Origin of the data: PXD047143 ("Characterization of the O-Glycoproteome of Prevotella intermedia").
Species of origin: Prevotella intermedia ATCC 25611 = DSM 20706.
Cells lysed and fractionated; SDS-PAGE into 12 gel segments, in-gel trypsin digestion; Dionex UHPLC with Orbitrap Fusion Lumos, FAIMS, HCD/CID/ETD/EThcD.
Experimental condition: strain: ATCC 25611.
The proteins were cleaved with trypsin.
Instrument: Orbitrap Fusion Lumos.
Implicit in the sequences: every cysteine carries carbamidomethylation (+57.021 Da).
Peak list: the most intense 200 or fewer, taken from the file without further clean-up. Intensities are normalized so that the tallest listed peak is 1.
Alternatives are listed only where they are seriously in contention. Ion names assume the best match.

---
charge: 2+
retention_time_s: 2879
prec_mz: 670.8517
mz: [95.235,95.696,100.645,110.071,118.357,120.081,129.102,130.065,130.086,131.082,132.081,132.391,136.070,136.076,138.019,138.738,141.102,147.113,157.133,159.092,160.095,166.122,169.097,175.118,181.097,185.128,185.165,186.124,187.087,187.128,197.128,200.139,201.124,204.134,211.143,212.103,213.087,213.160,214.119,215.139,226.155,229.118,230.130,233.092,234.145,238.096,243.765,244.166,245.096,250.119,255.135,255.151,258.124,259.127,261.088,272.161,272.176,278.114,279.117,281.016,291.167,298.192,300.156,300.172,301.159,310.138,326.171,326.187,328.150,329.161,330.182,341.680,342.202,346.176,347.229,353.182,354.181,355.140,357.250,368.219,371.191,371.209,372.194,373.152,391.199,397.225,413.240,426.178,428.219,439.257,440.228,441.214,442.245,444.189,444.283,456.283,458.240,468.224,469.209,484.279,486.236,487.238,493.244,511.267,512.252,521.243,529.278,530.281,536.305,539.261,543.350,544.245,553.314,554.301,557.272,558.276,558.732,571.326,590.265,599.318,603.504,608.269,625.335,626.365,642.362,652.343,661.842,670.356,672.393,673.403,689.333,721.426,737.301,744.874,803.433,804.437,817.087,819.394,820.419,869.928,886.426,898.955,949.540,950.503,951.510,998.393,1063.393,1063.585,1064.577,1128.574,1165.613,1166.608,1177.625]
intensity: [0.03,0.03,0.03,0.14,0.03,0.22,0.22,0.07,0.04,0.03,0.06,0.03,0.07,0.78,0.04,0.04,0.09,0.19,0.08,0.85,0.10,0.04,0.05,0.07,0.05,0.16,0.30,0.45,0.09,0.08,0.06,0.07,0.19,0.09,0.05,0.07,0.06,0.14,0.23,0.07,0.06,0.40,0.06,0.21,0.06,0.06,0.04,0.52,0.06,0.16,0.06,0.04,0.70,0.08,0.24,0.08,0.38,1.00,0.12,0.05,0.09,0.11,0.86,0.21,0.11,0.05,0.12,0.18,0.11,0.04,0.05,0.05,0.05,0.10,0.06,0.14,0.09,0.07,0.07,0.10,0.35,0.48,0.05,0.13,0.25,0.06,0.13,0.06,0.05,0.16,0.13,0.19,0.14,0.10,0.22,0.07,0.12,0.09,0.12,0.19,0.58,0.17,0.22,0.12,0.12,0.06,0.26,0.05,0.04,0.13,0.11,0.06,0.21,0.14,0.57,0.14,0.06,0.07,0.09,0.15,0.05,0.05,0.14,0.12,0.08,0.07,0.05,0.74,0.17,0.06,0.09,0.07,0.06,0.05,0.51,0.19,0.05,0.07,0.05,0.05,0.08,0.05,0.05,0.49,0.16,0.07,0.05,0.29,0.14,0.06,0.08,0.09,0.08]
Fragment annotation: imm. F (120.081), y1-H2O (129.102), y1-NH3 (130.086), imm. Y (136.076), y1 (147.113), y2-H2O (226.155), y2 (244.166), a2 (250.119), b2-NH3 (261.088), y5^2+ (272.176), b2 (278.114), b2 13C (279.117), y3 (357.250), b3 (391.199), y4 (444.283), b4-NH3 (521.243), y5 (543.350), precursor-H2O^2+ (661.842), y7 (803.433), y7 13C (804.437), y8 (950.503), y8 13C (951.510), y9 (1063.585), y10 (1177.625)
Peptide: YNLFMEVSLPK
Probability correct: 0.99
Calculated mass: 1339.6846 Da
Precursor mass error: +3.2 ppm
Backbone bonds with an ion: 9 of 10
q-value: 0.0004
Precursor neutral mass: 1339.689 Da
Order not shown by the fragments: M5-E6